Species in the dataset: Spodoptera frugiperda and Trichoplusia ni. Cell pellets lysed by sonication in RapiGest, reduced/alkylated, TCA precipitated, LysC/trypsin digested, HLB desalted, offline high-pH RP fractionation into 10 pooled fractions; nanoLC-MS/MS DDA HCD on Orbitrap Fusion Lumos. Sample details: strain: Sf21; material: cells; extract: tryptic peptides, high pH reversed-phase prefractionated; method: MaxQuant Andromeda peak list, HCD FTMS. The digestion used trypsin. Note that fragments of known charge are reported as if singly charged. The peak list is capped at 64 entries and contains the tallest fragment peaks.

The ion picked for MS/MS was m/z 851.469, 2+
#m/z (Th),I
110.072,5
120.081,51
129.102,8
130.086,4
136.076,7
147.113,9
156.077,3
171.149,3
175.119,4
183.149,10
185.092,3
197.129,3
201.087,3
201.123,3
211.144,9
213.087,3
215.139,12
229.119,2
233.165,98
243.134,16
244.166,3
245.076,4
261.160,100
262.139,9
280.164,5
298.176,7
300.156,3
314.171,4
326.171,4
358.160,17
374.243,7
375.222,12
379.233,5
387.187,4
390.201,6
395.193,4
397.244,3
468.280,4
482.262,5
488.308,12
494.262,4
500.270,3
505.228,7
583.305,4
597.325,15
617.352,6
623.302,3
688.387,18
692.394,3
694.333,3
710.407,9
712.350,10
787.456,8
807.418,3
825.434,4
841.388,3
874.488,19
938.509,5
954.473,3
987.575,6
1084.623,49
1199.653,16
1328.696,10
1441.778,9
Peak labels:
mz,ion
147.11,y1
262.14,y2
375.22,y3
488.31,y4
617.35,y5
688.39,y6
787.46,y7
874.49,y8
987.58,y9
1084.62,y10
1199.65,y11
1328.70,y12
1441.78,y13
261.16,b2
374.24,b3
129.10,y1-H2O
130.09,y1-NH3
233.17,a2
183.15,int(PL-CO)
185.09,int(DP-CO)
201.09,int(AE)
201.12,int(LS)
211.14,int(PL)
213.09,int(DP)
215.14,int(LE-CO)
229.12,int(LD)
243.13,int(LE)
245.08,int(ED)
280.16,int(PLS-H2O)
298.18,int(PLS)
300.16,int(VAE)
314.17,int(AEI)
326.17,int(DPL)
358.16,int(LED)
387.19,int(SVAE)
390.20,int(FLE)
397.24,int(PLSV)
468.28,int(PLSVA)
505.23,int(FLED)
597.33,int(PLSVAE)
120.08,imm(F)
Possible sequences:
1. IFLEDPLSVAEILDK: 99%
Formula: C79H128N16O25 | Calculated monoisotopic mass: 1700.9237 Da | Bond coverage: 13 of 14 | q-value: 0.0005 | Taxon: Spodoptera frugiperda | Neutral mass: 1700.923 Da